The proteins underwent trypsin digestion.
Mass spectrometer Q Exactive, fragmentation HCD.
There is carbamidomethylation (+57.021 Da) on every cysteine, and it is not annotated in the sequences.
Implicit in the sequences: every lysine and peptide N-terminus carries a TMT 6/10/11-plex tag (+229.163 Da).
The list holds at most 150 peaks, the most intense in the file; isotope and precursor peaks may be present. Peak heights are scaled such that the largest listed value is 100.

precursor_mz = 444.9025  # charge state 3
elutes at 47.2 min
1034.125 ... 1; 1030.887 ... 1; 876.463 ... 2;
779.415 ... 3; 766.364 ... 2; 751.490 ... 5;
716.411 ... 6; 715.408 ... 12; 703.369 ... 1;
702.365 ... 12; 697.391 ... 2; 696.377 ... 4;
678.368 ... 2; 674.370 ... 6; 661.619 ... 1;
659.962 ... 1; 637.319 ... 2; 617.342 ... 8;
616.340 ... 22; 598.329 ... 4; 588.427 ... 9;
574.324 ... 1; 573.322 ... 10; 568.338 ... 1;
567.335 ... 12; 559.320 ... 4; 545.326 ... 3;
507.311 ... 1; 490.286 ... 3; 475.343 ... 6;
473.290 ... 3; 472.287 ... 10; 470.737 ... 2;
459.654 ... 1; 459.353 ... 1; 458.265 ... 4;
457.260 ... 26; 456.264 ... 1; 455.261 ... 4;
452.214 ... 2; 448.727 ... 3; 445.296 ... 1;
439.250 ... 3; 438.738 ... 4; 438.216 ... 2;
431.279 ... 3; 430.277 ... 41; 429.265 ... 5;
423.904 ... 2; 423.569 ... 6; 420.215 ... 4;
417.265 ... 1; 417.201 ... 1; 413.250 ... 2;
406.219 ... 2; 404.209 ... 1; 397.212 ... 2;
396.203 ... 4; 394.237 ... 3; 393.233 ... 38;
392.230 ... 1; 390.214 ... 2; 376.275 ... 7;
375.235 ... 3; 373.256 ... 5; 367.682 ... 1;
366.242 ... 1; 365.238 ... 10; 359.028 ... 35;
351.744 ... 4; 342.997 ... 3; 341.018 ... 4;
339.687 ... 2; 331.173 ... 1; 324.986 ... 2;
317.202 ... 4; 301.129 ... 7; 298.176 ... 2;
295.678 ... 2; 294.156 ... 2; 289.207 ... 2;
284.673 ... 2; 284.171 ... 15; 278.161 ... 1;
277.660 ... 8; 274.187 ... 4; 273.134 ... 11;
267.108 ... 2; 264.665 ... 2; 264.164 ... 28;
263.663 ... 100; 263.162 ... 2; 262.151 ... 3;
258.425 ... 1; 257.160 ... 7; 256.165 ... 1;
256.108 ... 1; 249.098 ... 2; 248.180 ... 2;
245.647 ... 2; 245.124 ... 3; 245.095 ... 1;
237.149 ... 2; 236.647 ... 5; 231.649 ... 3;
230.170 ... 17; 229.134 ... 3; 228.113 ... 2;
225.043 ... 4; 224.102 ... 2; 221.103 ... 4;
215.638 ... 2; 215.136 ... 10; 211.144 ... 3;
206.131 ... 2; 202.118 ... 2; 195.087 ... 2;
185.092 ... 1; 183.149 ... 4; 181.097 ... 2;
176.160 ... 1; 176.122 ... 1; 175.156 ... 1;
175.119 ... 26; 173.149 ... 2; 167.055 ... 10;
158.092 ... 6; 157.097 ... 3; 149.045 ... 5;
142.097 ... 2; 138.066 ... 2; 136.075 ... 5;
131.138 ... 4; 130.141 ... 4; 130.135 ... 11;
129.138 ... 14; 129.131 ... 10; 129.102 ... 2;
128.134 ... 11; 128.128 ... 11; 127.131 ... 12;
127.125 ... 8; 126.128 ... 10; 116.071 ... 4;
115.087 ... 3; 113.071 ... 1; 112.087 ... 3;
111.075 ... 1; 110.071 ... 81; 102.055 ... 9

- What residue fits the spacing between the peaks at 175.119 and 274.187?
  The match is valine (V): gap 99.068, residue mass 99.068.

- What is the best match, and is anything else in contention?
  YPM(+15.99)EHGVVR [0.99]

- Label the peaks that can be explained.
  immonium H: 110.07
y4: 430.28
b1: 393.23
y1: 175.12
tag ion: 230.17
y5^2: 284.17
tag reporter: 129.14
tag reporter: 127.13
y5: 567.34
b4-64: 702.37
tag reporter: 128.13
tag reporter: 130.14
tag reporter: 128.13
b3-64: 573.32
tag reporter: 129.13
a1: 365.24
tag reporter: 126.13
immonium E: 102.06
tag reporter: 127.13
y2-17: 257.16
precursor-64^3: 423.57
y1-17: 158.09
immonium Y: 136.08
y3: 373.26
tag reporter: 130.14
tag reporter: 131.14
y2: 274.19
y8-64^2: 438.74
y6: 696.38
y4+i: 431.28
immonium R-17: 112.09
y7-64: 779.42
b2: 490.29
b1+i: 394.24
y6-18^2: 339.69
b5^2: 452.21
precursor-64^3+i: 423.90
b3: 637.32
y8-64: 876.46
b4: 766.36
y4-17: 413.25
y8^2: 470.74
y6-18: 678.37
internal-HGV: 294.16
y5^2+i: 284.67
immonium H+i: 111.08
b4-64+i: 703.37
b3-64+i: 574.32
y5+i: 568.34
internal-GVV: 256.17
y1+i: 176.12
a1+i: 366.24